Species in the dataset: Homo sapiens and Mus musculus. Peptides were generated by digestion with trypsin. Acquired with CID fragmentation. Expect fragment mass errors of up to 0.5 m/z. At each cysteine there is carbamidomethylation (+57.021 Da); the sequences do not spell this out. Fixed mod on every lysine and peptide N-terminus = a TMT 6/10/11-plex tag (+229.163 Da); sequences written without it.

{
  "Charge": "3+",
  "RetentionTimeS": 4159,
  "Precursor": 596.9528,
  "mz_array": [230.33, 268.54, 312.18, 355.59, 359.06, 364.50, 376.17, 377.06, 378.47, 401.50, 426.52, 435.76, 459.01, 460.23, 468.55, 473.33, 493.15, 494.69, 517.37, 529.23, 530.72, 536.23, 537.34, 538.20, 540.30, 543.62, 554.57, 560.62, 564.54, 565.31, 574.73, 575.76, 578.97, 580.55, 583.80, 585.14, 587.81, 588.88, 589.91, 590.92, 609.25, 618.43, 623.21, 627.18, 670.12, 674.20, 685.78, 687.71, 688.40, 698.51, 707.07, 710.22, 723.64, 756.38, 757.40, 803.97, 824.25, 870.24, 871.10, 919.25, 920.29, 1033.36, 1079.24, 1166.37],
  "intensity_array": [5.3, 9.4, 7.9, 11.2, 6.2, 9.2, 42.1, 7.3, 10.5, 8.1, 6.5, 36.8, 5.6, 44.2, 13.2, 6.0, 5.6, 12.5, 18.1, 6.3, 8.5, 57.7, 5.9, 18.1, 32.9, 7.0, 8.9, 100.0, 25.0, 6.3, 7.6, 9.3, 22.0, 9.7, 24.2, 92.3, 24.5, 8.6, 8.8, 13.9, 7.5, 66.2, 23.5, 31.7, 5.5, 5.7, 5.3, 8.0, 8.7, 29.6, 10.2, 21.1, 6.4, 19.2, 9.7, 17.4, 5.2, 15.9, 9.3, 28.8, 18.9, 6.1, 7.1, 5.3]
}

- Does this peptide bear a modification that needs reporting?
  No.

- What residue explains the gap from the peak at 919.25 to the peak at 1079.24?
  The peaks are 159.99 apart, matching cysteine (C) with carbamidomethylation with residue mass 160.03.

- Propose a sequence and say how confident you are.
  ENPWYCSSCK
Confidence in the match: secure

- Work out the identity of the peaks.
  y2(2+) at 268.54, y3(2+) at 312.18, y4(2+) at 355.59, b1 at 359.06, y1 at 376.17, y1+i at 377.06, y5(2+) at 435.76, b5(2+) at 460.23, y6(2+) at 517.37, y2 at 536.23, y2+i at 537.34, b6(2+) at 540.30, b7-18(2+) at 574.73, b7(2+) at 583.80, prec-18(3+) at 590.92, b8-18(2+) at 618.43, y3 at 623.21, b8(2+) at 627.18, y4 at 710.22, b4 at 756.38, b4+i at 757.40, y5 at 870.24, y5+i at 871.10, b5 at 919.25, b5+i at 920.29, y6 at 1033.36, b6 at 1079.24, b7 at 1166.37